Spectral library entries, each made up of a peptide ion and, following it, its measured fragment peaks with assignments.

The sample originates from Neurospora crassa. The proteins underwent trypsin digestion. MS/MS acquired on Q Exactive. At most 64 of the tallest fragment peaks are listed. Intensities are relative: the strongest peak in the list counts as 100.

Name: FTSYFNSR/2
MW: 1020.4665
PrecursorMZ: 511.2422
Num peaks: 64
101.071 3
102.056 3
103.054 5
110.072 9
112.087 5 R-NH3 immonium
115.087 4
116.071 3
120.081 100 F immonium
129.066 2
129.103 15
130.087 3
136.076 17 Y immonium
147.113 5
157.134 8
158.093 11 y1-NH3
159.092 4
175.119 25 y1
176.107 44
182.093 3
183.114 2
185.092 2
185.129 3
186.091 5
197.129 2
199.181 29
203.119 3
205.098 3
217.081 5
219.149 4
221.129 23 a2
223.108 9 SY-CO internal
227.176 11
231.113 10 b2-H2O
245.126 4 y2-NH3
249.124 6 b2
251.103 5 SY internal
257.162 2
262.121 3 FN internal
262.151 3 y2
302.219 3
318.145 3 b3-H2O
342.141 3
359.168 4 y3-NH3
372.225 5
376.195 7 y3
403.203 5
506.237 3 y4-NH3
523.263 19 y4
564.316 3
582.305 14
607.295 26
679.345 3
686.322 12 y5
718.389 3
722.321 6
746.387 4
755.350 2 y6-H2O
773.358 39 y6
793.357 19
817.457 3
818.425 3
838.385 2
874.403 10 y7
906.442 2
Certainty: confident

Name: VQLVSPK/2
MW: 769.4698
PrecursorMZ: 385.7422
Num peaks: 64
101.071 5 Q immonium
102.056 3
102.855 3
103.055 4
110.072 32
117.103 20
120.081 100
129.103 44 y1-H2O
130.087 16 y1-NH3
136.076 10
142.123 10
147.113 24 y1
152.107 4
156.077 5
159.113 16
169.134 3
171.113 4
173.129 2
175.120 25
175.133 3
183.151 2
187.145 11
194.082 4
197.129 10
200.102 3
211.108 15 b2-NH3
215.139 4
217.134 4
226.154 5 y2-H2O
228.135 13 b2
242.152 5
244.166 43 y2
253.094 10
260.197 3
266.161 11
271.105 3
278.676 21
284.172 14
297.156 27
304.145 11
310.178 3
313.151 5
327.202 4 y6-H2O^2
331.198 22 y3
341.220 4 b3
342.130 5
369.199 4
371.230 3
382.133 3
412.257 5 y4-H2O
430.265 5 y4
451.194 3
459.293 10
479.187 10
510.230 4
528.239 4
543.349 15 y5
556.345 16
586.728 3
607.281 3
625.298 18
654.383 15 y6-NH3
671.405 5 y6
776.915 3
Certainty: confident